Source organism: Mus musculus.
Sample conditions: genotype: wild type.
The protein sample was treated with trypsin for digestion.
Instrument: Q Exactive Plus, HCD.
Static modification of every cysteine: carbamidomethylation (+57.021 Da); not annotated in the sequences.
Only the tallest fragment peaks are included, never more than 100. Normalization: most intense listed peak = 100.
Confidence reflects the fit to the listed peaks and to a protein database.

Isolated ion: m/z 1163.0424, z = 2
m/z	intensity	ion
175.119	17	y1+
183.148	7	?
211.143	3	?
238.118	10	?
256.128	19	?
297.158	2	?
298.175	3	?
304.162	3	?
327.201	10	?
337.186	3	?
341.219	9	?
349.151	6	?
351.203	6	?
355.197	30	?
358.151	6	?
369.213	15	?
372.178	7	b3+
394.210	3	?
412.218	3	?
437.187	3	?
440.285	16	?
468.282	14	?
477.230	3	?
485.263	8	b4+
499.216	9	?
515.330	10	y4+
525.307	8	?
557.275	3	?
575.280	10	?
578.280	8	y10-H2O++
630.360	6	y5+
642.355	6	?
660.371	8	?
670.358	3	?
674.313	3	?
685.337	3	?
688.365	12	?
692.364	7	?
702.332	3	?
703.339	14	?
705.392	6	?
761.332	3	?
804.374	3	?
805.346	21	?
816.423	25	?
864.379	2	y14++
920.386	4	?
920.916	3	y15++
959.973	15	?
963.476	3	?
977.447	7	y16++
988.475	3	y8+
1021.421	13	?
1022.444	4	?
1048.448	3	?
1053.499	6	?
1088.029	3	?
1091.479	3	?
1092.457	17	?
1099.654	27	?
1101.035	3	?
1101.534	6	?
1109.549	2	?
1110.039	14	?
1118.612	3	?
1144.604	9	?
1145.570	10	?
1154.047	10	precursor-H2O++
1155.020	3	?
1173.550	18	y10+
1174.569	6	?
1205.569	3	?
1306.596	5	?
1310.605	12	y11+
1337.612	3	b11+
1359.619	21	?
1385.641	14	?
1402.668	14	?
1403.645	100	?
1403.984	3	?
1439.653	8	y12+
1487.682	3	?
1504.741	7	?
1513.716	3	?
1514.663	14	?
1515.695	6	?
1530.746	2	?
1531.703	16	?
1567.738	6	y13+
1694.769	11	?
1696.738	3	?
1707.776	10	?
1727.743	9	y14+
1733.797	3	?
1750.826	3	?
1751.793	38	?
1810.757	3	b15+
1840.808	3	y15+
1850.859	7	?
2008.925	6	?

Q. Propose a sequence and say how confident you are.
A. {"EIELLCQEHGQENDDLVQR": 0.99}

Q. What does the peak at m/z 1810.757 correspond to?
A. The peak at m/z 1810.757 is b15+: the first 15 residues (EIELLCQEHGQENDD), charge 1+.

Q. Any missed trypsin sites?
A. Missed sites: 0.